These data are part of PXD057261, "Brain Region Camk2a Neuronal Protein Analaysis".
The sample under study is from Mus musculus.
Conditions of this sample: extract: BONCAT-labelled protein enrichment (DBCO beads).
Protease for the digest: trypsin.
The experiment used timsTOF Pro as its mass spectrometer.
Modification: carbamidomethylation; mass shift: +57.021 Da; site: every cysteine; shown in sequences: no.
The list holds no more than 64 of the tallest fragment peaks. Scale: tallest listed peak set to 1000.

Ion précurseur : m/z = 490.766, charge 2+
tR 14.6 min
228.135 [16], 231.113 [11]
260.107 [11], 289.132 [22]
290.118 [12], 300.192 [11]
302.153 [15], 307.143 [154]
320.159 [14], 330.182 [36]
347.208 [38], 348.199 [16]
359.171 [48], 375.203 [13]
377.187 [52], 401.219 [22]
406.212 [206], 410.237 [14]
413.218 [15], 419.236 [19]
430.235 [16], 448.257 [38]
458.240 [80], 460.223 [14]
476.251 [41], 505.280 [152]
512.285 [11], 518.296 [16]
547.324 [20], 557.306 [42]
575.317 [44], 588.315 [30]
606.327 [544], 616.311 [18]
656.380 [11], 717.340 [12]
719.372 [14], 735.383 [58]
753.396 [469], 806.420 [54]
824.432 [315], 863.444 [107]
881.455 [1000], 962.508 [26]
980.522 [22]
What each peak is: y2 = 307.143 | y3 = 406.212 | y4 = 505.280 | y5 = 606.327 | y6 = 753.396 | y7 = 824.432 | y8 = 881.455 | b3 = 228.135 | b4 = 375.203 | b5 = 476.251 | b6 = 575.317 | y2-H2O = 289.132 | y2-NH3 = 290.118 | y5-H2O = 588.315 | y6-H2O = 735.383 | y7-H2O = 806.420 | y8-H2O = 863.444 | b5-H2O = 458.240 | b6-H2O = 557.306 | b7-H2O = 656.380 | a4 = 347.208 | a5 = 448.257 | a6 = 547.324 | p = 980.522 | int VC = 260.107 | int TVV = 300.192 | int AFT = 320.159 | int TVVC = 460.223
Sequences that fit:
1. VGAFTVVCK - high
Modified residues: only the fixed ones | Molecular formula: C44H73N11O12S | Monoisotopic mass: 979.5161 Da | Share of listed intensity explained: 91% | Bonds covered: 7 of 8 | Protein match: Aspartate aminotransferase, mitochondrial (Got2, P05202) | Taxon: Mus musculus | Stretches of unproven order: C8-K9